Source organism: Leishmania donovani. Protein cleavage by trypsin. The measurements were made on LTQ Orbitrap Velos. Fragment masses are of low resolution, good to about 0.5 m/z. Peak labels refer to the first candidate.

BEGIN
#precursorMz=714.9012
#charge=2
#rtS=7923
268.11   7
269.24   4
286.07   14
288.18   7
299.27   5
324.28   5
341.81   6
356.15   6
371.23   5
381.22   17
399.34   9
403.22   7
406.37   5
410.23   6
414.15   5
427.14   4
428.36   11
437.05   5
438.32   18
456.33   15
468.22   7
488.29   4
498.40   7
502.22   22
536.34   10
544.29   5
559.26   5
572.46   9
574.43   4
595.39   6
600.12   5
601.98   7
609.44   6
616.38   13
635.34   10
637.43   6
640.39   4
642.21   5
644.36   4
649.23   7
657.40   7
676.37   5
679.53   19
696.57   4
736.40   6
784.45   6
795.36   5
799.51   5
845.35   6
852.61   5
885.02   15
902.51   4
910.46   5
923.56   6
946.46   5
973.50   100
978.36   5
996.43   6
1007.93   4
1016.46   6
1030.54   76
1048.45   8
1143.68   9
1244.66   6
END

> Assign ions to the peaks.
{"973.50": "y8", "1030.54": "y9", "679.53": "y12^2", "438.32": "b5-18", "381.22": "b4-18", "456.33": "b5", "286.07": "b3", "616.38": "y5", "428.36": "a5", "536.34": "b6-17", "399.34": "b4", "572.46": "y10^2", "1143.68": "y10", "268.11": "b3-18", "1244.66": "y11", "923.56": "b9-18", "371.23": "a4", "488.29": "y4"}

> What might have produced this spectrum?
AITLGPYPQLEAR
Certainty: 0.99

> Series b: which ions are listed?
b3, b4 and b5.